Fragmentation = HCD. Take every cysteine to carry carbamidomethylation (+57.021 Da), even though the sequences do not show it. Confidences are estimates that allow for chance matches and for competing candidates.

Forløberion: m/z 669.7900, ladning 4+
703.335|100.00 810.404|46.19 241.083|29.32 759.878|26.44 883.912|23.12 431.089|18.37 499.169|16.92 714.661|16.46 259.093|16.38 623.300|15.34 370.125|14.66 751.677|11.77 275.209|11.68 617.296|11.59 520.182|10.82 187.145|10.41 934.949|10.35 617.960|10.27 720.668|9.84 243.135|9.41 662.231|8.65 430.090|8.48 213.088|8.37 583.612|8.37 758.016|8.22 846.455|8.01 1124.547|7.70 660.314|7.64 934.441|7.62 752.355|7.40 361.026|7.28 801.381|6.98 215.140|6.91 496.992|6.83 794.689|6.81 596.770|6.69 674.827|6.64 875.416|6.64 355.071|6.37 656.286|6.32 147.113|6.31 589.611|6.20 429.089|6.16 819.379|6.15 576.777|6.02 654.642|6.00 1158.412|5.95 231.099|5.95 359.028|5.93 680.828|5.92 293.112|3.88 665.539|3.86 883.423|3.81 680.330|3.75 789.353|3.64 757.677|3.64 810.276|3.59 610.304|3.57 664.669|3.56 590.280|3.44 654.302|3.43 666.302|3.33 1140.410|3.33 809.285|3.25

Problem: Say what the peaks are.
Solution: [(147.113, "y1"), (275.209, "y2"), (610.304, "y10(2+)"), (674.827, "y11(2+)"), (703.335, "y12(2+)"), (759.878, "y13(2+)"), (810.404, "y14(2+)"), (883.912, "y15(2+)"), (589.611, "y15(3+)"), (934.441, "y16(2+)"), (623.300, "y16(3+)"), (666.302, "y17(3+)"), (720.668, "y18(3+)"), (259.093, "b2"), (809.285, "b6"), (1158.412, "b9"), (875.416, "y15-NH3(2+)"), (241.083, "b2-H2O"), (370.125, "b3-H2O"), (499.169, "b4-H2O"), (662.231, "b5-H2O"), (1140.410, "b9-H2O"), (231.099, "a2"), (665.539, "prec-NH3(4+)"), (187.145, "internal-TI-CO"), (215.140, "internal-TI"), (293.112, "internal-EY"), (934.949, "y16(2+) M+1")]

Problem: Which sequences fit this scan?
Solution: EEEEYETM(ox)TIGESVHDDLYDKK
How sure: fairly high, 90%